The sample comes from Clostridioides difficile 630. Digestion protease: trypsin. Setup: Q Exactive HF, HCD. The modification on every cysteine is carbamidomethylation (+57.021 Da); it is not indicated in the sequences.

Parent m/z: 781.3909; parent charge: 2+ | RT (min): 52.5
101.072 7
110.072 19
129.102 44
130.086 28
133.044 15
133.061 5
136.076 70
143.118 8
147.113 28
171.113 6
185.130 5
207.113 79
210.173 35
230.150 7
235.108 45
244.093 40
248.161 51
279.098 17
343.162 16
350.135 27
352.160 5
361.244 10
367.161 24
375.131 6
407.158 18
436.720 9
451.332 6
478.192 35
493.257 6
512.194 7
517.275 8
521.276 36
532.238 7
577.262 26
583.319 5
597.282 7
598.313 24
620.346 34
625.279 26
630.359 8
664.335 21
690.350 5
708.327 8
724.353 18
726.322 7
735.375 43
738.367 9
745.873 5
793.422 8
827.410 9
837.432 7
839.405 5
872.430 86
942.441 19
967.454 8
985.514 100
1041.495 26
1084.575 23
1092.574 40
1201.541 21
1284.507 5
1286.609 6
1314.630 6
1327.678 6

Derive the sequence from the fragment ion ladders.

Since the precursor at m/z 781.3909 has charge 2+, its neutral mass is 1560.767 Da.

y fragments, read from the C-terminus, starting with one water and one proton (19.018):
y1 147.113: +128.095 = K
y2 248.161: +101.048 = T
y3 361.244: +113.083 = L/I
y4 521.276: +160.032 = C(+57.02)
y5 620.346: +99.070 = V
y6 735.375: +115.029 = D
y7 872.430: +137.055 = H
y8 985.514: +113.084 = L/I
y9 1084.575: +99.061 = V
y11 1327.678: +243.103 = perhaps D + K, or D + Q, or E + N, or G + W (order unknown)
From the end of the y ladder to the whole peptide (MH+): 234.10 = perhaps A + Y, or F + S, or H + P (order unknown)

Reading from the N-terminal end, the b series starts at a proton (1.007):
b2 235.108: +234.101 = perhaps A + Y, or F + S, or H + P (order unknown)
b3 350.135: +115.027 = D
b4 478.192: +128.057 = Q
b5 577.262: +99.070 = V
b6 690.350: +113.088 = L/I
b7 827.410: +137.060 = H
b8 942.441: +115.031 = D
b9 1041.495: +99.054 = V
b10 1201.541: +160.046 = C(+57.02)
b11 1314.630: +113.089 = L/I
Remainder from the last b ion to MH+ minus water: 229.13 = perhaps K + T (order unknown)

These steps get as far as <gap 234.101>DQVLHDVCLTK, leaving the gaps open. Read L as L or I.

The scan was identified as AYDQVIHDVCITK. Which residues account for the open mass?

AY weighs 234.100, for the gap of 234.101.
Total: 1560.761 Da calculated, 1560.767 Da from the precursor.

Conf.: firm, 99%
Interpreted peaks: 985.51: y8; 872.43: y7; 207.11: a2; 136.08: Y immonium; 248.16: y2; 235.11: b2; 129.10: y1-H2O; 735.38: y6; 244.09: int(DQ); 521.28: y4; 478.19: b4; 620.35: y5; 130.09: y1-NH3; 147.11: y1; 350.14: b3; 1041.50: b9; 577.26: b5; 598.31: y10-NH3²⁺; 1084.58: y9; 1201.54: b10; 664.34: y11²⁺; 942.44: b8; 110.07: H immonium; 407.16: int(YDQ); 279.10: int(YD); 343.16: int(DQV); 133.04: C(cam) immonium; 361.24: y3; 827.41: b7; 436.72: y7²⁺; 708.33: b12²⁺; 230.15: y2-H2O; 101.07: Q immonium; 512.19: int(HDVC); 375.13: int(DVC); 1314.63: b11; 1327.68: y11; 493.26: y8²⁺; 745.87: y12²⁺; 690.35: b6; 352.16: int(HDV)